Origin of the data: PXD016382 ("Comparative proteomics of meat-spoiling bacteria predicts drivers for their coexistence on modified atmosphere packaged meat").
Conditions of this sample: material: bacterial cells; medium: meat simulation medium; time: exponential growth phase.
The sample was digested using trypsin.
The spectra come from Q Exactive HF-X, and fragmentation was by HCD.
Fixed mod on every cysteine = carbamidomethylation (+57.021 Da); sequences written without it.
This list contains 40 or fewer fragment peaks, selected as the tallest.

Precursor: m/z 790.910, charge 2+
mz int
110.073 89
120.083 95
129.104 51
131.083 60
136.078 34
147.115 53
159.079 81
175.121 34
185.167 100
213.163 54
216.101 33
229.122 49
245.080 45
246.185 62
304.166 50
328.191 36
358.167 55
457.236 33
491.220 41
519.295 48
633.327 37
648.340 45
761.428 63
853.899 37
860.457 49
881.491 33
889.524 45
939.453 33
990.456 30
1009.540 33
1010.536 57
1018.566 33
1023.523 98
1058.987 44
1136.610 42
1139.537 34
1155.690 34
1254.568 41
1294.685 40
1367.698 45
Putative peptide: GGTAGTLYNLLTDER
Assignment confidence: 0.99
Mods: none
Elemental formula: C67H109N19O25
Calculated mass: 1579.7842 Da
Intensity explained: 21%
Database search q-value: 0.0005
Taxon: Carnobacterium divergens
Assigned peaks: [(136.078, "Imm-Y"), (175.121, "y1"), (216.101, "b3"), (304.166, "y2"), (633.327, "y5"), (860.457, "y7"), (1023.523, "y8"), (1136.610, "y9"), (1294.685, "y11")]